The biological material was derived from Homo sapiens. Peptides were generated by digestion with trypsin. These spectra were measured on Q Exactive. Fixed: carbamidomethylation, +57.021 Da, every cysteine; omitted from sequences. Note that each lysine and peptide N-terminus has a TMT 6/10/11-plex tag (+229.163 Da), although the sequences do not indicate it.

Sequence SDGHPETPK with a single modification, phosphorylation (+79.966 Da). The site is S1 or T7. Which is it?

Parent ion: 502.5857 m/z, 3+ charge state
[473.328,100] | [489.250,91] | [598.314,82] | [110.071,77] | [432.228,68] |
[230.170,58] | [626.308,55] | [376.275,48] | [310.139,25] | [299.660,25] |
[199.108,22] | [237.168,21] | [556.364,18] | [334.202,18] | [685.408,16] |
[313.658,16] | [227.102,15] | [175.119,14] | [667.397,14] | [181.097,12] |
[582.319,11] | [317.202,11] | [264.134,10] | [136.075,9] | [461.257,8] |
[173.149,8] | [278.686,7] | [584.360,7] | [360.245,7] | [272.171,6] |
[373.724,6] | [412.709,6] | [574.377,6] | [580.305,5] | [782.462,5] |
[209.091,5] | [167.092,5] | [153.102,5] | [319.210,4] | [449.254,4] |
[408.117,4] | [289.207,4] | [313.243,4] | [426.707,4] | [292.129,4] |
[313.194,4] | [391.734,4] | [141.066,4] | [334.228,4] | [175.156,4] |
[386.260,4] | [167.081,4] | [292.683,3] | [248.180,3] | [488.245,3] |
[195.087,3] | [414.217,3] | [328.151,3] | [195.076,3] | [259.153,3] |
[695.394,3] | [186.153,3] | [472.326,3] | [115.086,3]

T7 is the modified position, so the peptide reads SDGHPET(ph)PK. On the basis of b2 at 432.228, b3 at 489.250 and b4 at 626.308, the site that fits is T7, not S1.

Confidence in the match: 99%
Fragment assignments:
ion	m/z
imm. H	110.071
internal GH-28	167.092
internal GH	195.087
internal PE-28	199.108
internal PE-18	209.091
internal PE	227.102
cleaved tag	230.170
y2^2	237.168
y3-98^2	278.686
a1	289.207
b4^2	313.658
b1	317.202
y1	376.275
y5-98^2	391.734
internal PET(ph)	408.117
b2-18	414.217
b6^2	426.707
b2	432.228
a3	461.257
y2	473.328
b3	489.250
y3-98	556.364
a4	598.314
b4	626.308
y4-98	685.408
y5-98	782.462